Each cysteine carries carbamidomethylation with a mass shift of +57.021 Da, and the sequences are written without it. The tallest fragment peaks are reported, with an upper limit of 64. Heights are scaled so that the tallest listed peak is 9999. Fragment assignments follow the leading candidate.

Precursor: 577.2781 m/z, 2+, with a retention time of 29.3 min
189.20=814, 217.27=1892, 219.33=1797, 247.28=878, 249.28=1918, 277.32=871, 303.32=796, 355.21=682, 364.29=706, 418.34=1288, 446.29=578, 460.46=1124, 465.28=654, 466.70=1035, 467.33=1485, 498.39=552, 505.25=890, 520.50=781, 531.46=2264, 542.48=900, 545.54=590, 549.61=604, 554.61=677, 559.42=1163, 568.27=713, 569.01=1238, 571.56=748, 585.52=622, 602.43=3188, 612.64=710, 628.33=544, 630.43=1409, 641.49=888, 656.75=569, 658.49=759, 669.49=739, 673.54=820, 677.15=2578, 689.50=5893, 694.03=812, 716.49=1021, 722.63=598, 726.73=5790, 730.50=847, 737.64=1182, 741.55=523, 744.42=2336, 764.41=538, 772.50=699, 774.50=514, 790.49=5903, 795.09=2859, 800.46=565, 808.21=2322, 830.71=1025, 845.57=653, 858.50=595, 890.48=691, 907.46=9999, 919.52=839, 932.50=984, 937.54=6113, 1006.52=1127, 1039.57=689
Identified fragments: y3 +AGR = 303.32, y4 +D = 418.34, y5 +L = 531.46, y6 +A = 602.43, y7 +S = 689.50, y8 +T = 790.49, y9 +F = 937.54, b2 +SE = 217.27, b3 +F = 364.29, b4 +T = 465.28, y6-NH3 = 585.52, y8-H2O = 772.50, y9-H2O++ = 460.46, a2 = 189.20
Best hit: SEFTSALDAGR (0.99)
Precursor error: +0.5 ppm | Backbone bonds with an ion: 7 of 10 | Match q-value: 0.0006 | Observed mass: 1152.542 Da | Order not fixed by the main ion series: S1-E2, A9-R11

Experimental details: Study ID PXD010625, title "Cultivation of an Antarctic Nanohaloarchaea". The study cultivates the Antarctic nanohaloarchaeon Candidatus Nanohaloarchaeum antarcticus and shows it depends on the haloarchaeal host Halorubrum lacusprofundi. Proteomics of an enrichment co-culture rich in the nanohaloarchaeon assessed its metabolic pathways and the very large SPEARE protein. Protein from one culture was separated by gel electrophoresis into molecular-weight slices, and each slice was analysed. Peptides were produced with trypsin as the protease. Instrument of acquisition: Orbitrap Fusion Lumos. Low-resolution MS/MS; allow 0.5 m/z on fragment masses.